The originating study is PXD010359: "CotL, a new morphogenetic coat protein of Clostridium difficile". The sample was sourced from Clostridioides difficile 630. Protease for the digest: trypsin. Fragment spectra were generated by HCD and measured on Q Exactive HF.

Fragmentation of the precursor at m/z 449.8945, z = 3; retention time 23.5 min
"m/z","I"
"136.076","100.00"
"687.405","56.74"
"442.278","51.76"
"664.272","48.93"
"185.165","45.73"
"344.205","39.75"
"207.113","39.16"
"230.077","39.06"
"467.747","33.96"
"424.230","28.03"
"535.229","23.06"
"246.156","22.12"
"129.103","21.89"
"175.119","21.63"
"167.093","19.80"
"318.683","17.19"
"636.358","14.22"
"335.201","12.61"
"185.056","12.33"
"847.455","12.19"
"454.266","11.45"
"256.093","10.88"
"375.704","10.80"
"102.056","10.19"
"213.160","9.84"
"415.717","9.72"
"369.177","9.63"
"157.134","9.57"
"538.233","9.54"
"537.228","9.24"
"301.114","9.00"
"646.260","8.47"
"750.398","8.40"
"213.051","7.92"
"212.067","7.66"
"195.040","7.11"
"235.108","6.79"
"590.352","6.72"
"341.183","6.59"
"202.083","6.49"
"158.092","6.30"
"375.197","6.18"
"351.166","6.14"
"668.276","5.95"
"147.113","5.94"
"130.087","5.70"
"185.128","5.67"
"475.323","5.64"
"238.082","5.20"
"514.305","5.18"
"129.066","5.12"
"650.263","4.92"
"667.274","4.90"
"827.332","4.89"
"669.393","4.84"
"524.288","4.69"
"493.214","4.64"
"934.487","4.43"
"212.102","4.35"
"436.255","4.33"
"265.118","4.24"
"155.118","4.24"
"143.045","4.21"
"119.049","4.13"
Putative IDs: {"DNALSPNH[Carbamidomethyl]PVAR": "90%"}
Modifications: carbamidomethylation on H8; Monoisotopic mass: 1346.6691 Da; Precursor error: -5.5 ppm; Explained intensity: 33%; Source protein: Pyruvate:ferredoxin oxidoreductase (pfo, Q183B6); Species: Clostridioides difficile; Measured neutral mass: 1346.662 Da
Explained peaks: 158.092 y1-NH3, 175.119 y1, 202.083 a2, 212.067 b2-H2O, 213.051 b2-NH3, 230.077 b2, 246.156 y2, 301.114 b3, 318.683 y5^2, 375.704 y6^2, 415.717 y7-NH3^2, 424.230 y7^2, 442.278 y4, 467.747 y8^2, 493.214 int. SPNH[Carbamidomethyl], 524.288 y9^2, 636.358 y5, 750.398 y6, 847.455 y7, 934.487 y8